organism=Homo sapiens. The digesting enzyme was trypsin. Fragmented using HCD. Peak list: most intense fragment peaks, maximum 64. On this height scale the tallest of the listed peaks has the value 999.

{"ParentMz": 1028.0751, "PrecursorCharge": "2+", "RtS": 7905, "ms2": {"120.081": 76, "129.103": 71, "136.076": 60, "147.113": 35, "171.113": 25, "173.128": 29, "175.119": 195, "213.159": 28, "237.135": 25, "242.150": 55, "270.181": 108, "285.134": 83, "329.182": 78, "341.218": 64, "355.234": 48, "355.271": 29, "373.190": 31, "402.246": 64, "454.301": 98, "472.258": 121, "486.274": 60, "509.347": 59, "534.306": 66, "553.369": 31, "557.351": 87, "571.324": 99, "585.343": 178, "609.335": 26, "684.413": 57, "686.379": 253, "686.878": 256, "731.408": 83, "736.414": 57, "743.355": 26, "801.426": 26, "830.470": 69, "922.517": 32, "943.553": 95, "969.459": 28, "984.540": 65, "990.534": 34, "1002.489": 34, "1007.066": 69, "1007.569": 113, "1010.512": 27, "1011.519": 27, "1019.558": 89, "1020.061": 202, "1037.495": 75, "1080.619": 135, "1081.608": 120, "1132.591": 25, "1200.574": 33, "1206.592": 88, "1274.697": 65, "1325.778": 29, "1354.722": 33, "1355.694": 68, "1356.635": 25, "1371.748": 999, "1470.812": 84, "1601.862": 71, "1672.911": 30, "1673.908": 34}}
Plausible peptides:
* VLGLAMVPGHHIVSIEVQR - almost certain
Precursor error: -5.0 ppm; Bond coverage: 14 of 18; Protein match: N-alpha-acetyltransferase 38, NatC auxiliary subunit (NAA38, Q9BRA0); Position in protein: 98-116; Organism: Homo sapiens; Stretches of unproven order: V1-L2, S14-E16, V17-Q18
Explained peaks: 171.113: internal LG; 175.119: y1; 213.159: b2; 242.150: internal GLA; 270.181: b3; 355.234: internal LGLA; 373.190: internal GLAM; 402.246: y3; 454.301: b5; 557.351: a6; 585.343: b6; 609.335: y10²⁺; 684.413: b7; 686.379: y12²⁺; 686.878: y12²⁺ 13C; 731.408: y6; 801.426: y14²⁺; 830.470: y7; 943.553: y8; 1019.558: p-NH3²⁺; 1020.061: p-NH3²⁺ 13C; 1080.619: y9; 1274.697: y11; 1354.722: y12-NH3; 1371.748: y12; 1470.812: y13; 1601.862: y14; 1672.911: y15; 1673.908: y15 13C